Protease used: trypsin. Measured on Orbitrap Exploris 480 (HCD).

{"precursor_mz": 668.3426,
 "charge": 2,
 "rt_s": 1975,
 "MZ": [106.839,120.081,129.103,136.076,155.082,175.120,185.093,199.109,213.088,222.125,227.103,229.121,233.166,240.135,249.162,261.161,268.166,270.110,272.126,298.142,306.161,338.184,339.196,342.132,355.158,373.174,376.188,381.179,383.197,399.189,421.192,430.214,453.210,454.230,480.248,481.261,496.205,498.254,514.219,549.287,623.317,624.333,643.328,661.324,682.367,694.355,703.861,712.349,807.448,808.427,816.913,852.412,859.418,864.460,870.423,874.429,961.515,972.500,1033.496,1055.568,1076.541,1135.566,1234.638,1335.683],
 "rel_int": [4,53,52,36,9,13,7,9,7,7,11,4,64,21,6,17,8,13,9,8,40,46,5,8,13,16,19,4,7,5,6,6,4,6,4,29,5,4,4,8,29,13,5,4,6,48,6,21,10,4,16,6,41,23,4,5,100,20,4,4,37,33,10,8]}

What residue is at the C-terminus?
Arginine, written R.

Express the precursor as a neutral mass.
Result 1334.671 Da; calc: (m/z − 1.00728) × 2.

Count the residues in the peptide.
10 amino acid residues.

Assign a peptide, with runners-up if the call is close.
TVYIFYKDMR (very high)

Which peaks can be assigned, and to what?
imm(F)	120.081
imm(Y)	136.076
y1	175.120
y2	306.161
y3	421.192
y6 2+	430.214
y4	549.287
b5	624.333
y5	712.349
y6	859.418
y7	972.500
y8	1135.566
y9	1234.638
p	1335.683

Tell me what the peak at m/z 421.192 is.
m/z 421.192 = y3; the last 3 residues (DMR), charge 1+.

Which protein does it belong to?
Hydrogenase iron-sulfur subunit (GFC01_09860, A0A6N7IR94, Desulfofundulus thermobenzoicus), residues 335 to 344; number of other genes with the same peptide: 1.